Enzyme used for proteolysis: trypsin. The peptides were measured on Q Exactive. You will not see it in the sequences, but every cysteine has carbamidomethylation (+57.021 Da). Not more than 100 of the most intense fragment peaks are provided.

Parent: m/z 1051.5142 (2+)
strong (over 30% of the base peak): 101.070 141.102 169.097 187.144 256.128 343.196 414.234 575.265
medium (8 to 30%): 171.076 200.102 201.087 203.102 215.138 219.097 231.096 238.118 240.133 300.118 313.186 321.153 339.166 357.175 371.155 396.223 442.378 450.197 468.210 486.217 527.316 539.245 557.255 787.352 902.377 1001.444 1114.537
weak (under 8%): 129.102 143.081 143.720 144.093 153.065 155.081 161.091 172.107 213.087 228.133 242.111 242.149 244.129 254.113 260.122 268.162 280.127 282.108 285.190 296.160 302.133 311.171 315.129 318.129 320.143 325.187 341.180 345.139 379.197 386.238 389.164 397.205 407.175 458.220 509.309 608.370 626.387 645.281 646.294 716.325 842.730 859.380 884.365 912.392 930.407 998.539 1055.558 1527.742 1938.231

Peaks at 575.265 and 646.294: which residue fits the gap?
The step is 71.029; alanine (A) has residue mass 71.037 and matches it.

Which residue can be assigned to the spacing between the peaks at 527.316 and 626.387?
Observed difference: 99.071. Matching residue: valine (V). Residue mass: 99.068.

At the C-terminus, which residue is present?
A (alanine).

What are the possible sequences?
TLQAIVDKEGGASDAAPASTEA 0.99

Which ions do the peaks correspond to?
219.10 -> y2 | 320.14 -> y3 | 407.18 -> y4 | 575.27 -> y6 | 646.29 -> y7 | 215.14 -> b2 | 343.20 -> b3 | 414.23 -> b4 | 527.32 -> b5 | 626.39 -> b6 | 998.54 -> b9 | 1055.56 -> b10 | 1527.74 -> b16 | 201.09 -> y2-H2O | 302.13 -> y3-H2O | 389.16 -> y4-H2O | 557.26 -> y6-H2O | 325.19 -> b3-H2O | 396.22 -> b4-H2O | 397.21 -> b4-NH3 | 509.31 -> b5-H2O | 608.37 -> b6-H2O | 187.14 -> a2 | 386.24 -> a4 | 238.12 -> int(PAS-H2O) | 240.13 -> int(AAP) | 242.11 -> int(AST-H2O) | 256.13 -> int(PAS) | 260.12 -> int(AST) | 300.12 -> int(STE-H2O) | 311.17 -> int(AAPA) | 313.19 -> int(LQA) | 315.13 -> int(EGGA) | 318.13 -> int(STE) | 345.14 -> int(ASDA) | 357.18 -> int(PAST) | 486.22 -> int(PASTE) | 101.07 -> Q immonium

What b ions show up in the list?
b2, b3, b4, b5, b6, b9, b10 and b16.